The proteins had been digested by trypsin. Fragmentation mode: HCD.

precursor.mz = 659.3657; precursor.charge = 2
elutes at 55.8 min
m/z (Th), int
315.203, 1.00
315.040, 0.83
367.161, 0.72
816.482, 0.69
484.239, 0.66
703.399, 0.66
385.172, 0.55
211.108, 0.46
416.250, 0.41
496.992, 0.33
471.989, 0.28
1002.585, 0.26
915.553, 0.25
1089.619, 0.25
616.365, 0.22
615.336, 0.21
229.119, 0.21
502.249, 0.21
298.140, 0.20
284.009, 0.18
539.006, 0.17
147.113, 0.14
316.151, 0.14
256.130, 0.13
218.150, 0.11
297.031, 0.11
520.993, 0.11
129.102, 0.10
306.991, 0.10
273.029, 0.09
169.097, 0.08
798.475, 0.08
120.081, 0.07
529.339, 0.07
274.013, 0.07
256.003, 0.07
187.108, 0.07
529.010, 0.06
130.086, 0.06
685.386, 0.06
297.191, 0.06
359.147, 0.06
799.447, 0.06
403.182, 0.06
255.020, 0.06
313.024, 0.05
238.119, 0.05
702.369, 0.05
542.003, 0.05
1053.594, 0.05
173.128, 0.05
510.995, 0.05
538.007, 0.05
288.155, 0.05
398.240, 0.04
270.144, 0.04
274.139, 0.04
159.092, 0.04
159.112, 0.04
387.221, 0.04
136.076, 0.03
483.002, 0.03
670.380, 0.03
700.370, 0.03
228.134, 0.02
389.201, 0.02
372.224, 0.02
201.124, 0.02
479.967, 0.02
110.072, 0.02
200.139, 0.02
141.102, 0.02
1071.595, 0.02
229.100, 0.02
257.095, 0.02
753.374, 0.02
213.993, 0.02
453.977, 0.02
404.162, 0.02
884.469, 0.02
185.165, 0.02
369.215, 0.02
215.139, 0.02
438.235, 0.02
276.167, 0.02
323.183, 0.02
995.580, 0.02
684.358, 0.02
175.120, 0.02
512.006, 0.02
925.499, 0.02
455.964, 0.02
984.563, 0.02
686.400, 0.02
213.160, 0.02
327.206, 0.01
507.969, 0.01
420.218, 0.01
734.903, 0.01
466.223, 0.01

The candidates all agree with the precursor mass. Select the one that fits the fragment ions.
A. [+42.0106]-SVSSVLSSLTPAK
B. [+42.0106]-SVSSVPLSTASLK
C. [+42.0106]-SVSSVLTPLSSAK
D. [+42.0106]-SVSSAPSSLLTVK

[+42.0106]-SVSSVLSSLTPAK, listed as A. Match counts for b and y ions: 17 for A, 9 for B, 12 for C and 7 for D.

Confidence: 0.99
Fragment matches: 129.102 [y1-H2O], 130.086 [y1-NH3], 141.102 [internal PA-CO], 147.113 [y1], 159.112 [internal VS-CO], 169.097 [internal PA], 185.165 [internal VL-CO], 187.108 [internal VS], 200.139 [y2-H2O], 201.124 [a2], 211.108 [b2-H2O], 213.160 [internal VL], 215.139 [internal LT], 218.150 [y2], 229.119 [b2], 256.130 [internal VSS-H2O], 270.144 [internal TPA], 274.139 [internal VSS], 288.155 [a3], 297.191 [y3-H2O], 298.140 [b3-H2O], 315.203 [y3], 316.151 [b3], 385.172 [b4-H2O], 387.221 [internal SSVL], 389.201 [internal SSLT], 398.240 [y4-H2O], 403.182 [b4], 416.250 [y4], 484.239 [b5-H2O], 502.249 [b5], 529.339 [y5], 615.336 [b6], 616.365 [y6], 684.358 [b7-H2O], 685.386 [y7-H2O], 702.369 [b7], 703.399 [y7], 798.475 [y8-H2O], 799.447 [y8-NH3], 816.482 [y8], 884.469 [b9-H2O], 915.553 [y9], 984.563 [y10-H2O], 1002.585 [y10], 1071.595 [y11-H2O], 1089.619 [y11]